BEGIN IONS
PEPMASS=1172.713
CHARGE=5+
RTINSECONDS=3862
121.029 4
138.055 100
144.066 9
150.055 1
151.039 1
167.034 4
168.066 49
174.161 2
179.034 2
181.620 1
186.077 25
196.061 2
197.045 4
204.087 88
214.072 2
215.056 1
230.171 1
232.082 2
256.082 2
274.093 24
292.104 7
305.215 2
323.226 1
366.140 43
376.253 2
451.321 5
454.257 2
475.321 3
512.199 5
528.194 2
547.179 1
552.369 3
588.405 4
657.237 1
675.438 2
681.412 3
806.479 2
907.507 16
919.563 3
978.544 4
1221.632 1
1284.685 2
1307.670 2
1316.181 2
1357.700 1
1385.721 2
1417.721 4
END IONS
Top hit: (+304.21)-AVISMLNETM(+15.99)NEAPEETK(+304.21) with an N-glycan of about 3227 Da, composition not settled, taking the precursor as the M+1 isotope peak, probability 0.90
Measured neutral mass: 5858.529 Da
Explained peaks: HexNAc fragment oxonium at 138.055, HexNAc oxonium at 204.087, HexNAc-2H2O oxonium at 168.066, HexHexNAc oxonium at 366.140, HexNAc-H2O oxonium at 186.077, NeuAc-H2O oxonium at 274.093, y5 at 907.507, HexNAc fragment oxonium at 144.066, NeuAc oxonium at 292.104, y1 at 451.321, HexHexNAcFuc oxonium at 512.199, b3 at 588.405, y6 at 978.544, Y1(2+) at 1417.721, y2 at 552.369, b2 at 475.321, y3 at 681.412, b6 at 919.563, b5 at 806.479, y5(2+) at 454.257, Y0(2+) at 1316.181, b4 at 675.438, Hex2HexNAc oxonium at 528.194, b1 at 376.253, intact tag at 305.215, HexHexNAcNeuAc oxonium at 657.237, y8 at 1221.632

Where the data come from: Biological source: Mus musculus. Sample details: strain: C57BL/6J; material: substantia nigra; extract: phosphopeptide enrichment (Fe-NTA); method: TMTpro multiplex, Orbitrap LC-MS/MS; mixed conditions: alpha-synuclein monomer or preformed fibril injection, normoxia (21% oxygen) or hypoxia (11% oxygen). The protein sample was treated with trypsin for digestion. Fragmentation | HCD.